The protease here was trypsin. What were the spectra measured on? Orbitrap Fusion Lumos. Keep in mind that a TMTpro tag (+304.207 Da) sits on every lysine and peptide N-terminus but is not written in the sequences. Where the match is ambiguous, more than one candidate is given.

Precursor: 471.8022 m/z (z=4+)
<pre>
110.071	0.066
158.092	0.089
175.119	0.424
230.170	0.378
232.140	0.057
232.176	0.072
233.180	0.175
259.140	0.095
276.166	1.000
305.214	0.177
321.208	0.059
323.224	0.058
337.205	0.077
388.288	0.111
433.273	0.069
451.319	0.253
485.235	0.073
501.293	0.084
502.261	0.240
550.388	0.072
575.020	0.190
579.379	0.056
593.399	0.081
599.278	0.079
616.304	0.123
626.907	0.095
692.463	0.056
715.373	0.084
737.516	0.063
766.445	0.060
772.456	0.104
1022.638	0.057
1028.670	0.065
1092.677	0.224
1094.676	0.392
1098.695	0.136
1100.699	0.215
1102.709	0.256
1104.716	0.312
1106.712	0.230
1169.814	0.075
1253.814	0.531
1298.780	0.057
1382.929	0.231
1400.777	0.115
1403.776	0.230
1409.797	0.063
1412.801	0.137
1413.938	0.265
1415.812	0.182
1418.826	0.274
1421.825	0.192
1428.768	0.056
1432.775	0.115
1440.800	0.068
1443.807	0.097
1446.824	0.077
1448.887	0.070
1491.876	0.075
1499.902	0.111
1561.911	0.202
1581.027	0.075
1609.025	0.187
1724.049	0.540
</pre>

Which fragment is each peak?
175.12 → y1
276.17 → y2
502.26 → y4
616.30 → y5
715.37 → y6
737.52 → b1
1169.81 → b2
1382.93 → b4
1609.03 → b6
158.09 → y1-NH3
259.14 → y2-NH3
485.24 → y4-NH3
599.28 → y5-NH3
1581.03 → a6
305.21 → tag ion

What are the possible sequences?
KKVNPETR (prob. 99%)

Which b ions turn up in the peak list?
b1, b2, b4 and b6.

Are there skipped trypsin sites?
The enzyme failed to cut after K1 and K2, giving a count of 2.

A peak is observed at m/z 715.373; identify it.
The ion y6 gives the peak at m/z 715.373; it corresponds to the last 6 residues (VNPETR), charge 1+.

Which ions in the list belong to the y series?
y1, y2, y4, y5 and y6.